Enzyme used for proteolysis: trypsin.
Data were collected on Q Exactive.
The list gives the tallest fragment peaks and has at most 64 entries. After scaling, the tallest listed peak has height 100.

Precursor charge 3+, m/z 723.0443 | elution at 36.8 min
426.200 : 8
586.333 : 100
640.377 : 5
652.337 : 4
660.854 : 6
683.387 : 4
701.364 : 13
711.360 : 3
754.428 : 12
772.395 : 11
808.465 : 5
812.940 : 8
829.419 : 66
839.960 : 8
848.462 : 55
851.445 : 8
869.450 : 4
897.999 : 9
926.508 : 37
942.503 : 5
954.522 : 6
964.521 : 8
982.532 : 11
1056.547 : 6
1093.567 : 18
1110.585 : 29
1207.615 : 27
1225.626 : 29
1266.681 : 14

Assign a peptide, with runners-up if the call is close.
EGEGVAARVLENLGADPSNIR, probability 99%

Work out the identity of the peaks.
  586.333 y5
  829.419 y8
  848.462 y16(2+)
  926.508 y18(2+)
  1225.626 b12
  1207.615 b12-18
  1093.567 b11-18
  701.364 y6
  982.532 b10
  772.395 y7
  897.999 y17(2+)
  851.445 b9-18
  812.940 y15(2+)
  964.521 b10-18
  1056.547 y10
  660.854 b13-18(2+)
  942.503 y9
  869.450 b9

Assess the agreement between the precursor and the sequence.
The theoretical value, m/z 723.0416, yields a relative error of +3.8 ppm.